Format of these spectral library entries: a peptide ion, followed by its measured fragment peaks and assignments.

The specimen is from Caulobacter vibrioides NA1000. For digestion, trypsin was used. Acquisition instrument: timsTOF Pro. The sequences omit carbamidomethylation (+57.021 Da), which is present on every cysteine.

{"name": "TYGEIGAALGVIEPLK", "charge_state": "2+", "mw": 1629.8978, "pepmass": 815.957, "peak_mz": [211.140, 237.124, 239.126, 265.115, 288.119, 313.186, 322.134, 329.142, 339.243, 351.206, 357.246, 370.139, 370.212, 384.193, 389.223, 419.193, 423.190, 433.175, 439.261, 442.286, 451.183, 463.223, 468.524, 469.101, 469.275, 478.199, 481.248, 486.292, 488.298, 490.189, 511.248, 528.284, 536.277, 537.302, 547.263, 565.343, 570.324, 575.289, 579.231, 591.275, 598.324, 599.377, 625.825, 650.281, 677.363, 694.325, 695.448, 711.402, 735.382, 745.357, 755.449, 755.482, 758.468, 763.359, 786.000, 800.464, 835.513, 868.543, 917.159, 939.587, 1067.658, 1069.104, 1180.741, 1366.793], "intensity": [9, 36, 15, 30, 18, 10, 25, 12, 10, 11, 82, 16, 11, 10, 15, 14, 10, 19, 10, 10, 100, 11, 9, 10, 10, 13, 29, 25, 16, 11, 12, 11, 25, 10, 26, 11, 14, 12, 11, 12, 11, 17, 10, 14, 11, 10, 10, 36, 13, 12, 15, 9, 10, 13, 10, 13, 9, 57, 16, 19, 97, 10, 11, 9], "annotation": ["", "a2", "", "b2", "", "int. IGAA", "b3", "", "", "", "y3", "", "", "", "", "", "a4", "b4-18", "", "", "b4", "", "", "", "", "", "", "y4", "", "", "", "", "", "", "", "", "", "", "", "", "", "y5", "", "", "", "", "", "", "", "b8-18", "", "", "", "b8", "", "", "", "y8", "", "y9", "y11", "", "y12", "y14"]}
Est. probability: 0.99

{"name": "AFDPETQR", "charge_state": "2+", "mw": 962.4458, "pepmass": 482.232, "peak_mz": [220.111, 227.104, 263.100, 263.115, 274.397, 287.136, 315.662, 325.647, 346.653, 360.201, 369.186, 382.194, 387.220, 388.148, 390.129, 404.226, 427.698, 431.236, 445.185, 445.798, 447.671, 457.647, 463.196, 515.268, 527.797, 533.267, 542.789, 547.277, 553.228, 558.369, 582.326, 586.291, 594.293, 613.294, 613.304, 629.328, 630.320, 641.202, 650.358, 707.302, 727.335, 728.330, 745.346, 746.368, 755.334, 779.421, 893.430], "intensity": [1, 2, 2, 1, 1, 1, 6, 3, 1, 1, 3, 2, 1, 3, 1, 9, 1, 2, 1, 2, 2, 1, 1, 1, 1, 13, 1, 1, 1, 1, 1, 3, 3, 3, 4, 1, 100, 1, 1, 2, 1, 3, 34, 2, 2, 1, 2], "annotation": ["", "int. PE", "int. FD", "", "", "", "y5^2+", "", "", "", "", "", "", "", "", "y3", "", "", "", "", "", "", "", "", "", "y4", "", "", "", "", "", "", "", "y5-17", "", "", "y5", "", "", "", "y6-18", "", "y6", "", "", "", ""]}
Est. probability: 0.99

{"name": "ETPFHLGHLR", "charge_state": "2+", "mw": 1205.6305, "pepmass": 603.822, "peak_mz": [185.093, 202.108, 268.107, 285.130, 311.146, 313.127, 342.128, 363.195, 366.707, 387.220, 398.225, 400.193, 411.210, 440.251, 445.242, 447.246, 459.760, 465.250, 467.274, 479.772, 482.283, 483.951, 493.610, 501.814, 516.233, 516.798, 544.299, 547.792, 564.116, 566.265, 573.828, 574.313, 582.811, 585.812, 594.818, 595.264, 595.366, 606.350, 612.276, 679.351, 681.326, 689.356, 707.359, 732.430, 732.437, 732.465, 733.425, 773.399, 809.365, 832.468, 848.435, 869.445, 880.487, 880.513, 903.428, 976.546, 976.559, 989.516, 992.522, 1032.535, 1070.612, 1077.596, 1188.628, 1207.637], "intensity": [5, 8, 6, 3, 5, 4, 4, 5, 7, 4, 3, 5, 4, 7, 9, 4, 7, 9, 4, 12, 59, 6, 4, 3, 4, 3, 4, 6, 3, 18, 3, 4, 3, 5, 43, 4, 40, 6, 4, 7, 5, 3, 3, 13, 28, 3, 22, 7, 3, 3, 3, 3, 8, 6, 4, 100, 28, 3, 3, 3, 3, 20, 78, 34], "annotation": ["", "", "", "", "", "", "", "", "", "", "", "", "", "y7^2+", "", "", "", "y4-17", "", "", "y4", "", "", "", "", "", "", "", "", "", "", "", "", "", "p-18^2+", "", "y5", "", "b5", "", "", "int. PFHLGH", "b6-18", "y6", "", "", "", "", "", "", "", "", "", "", "", "y8", "", "", "", "b9", "", "y9", "", ""]}
Est. probability: 0.99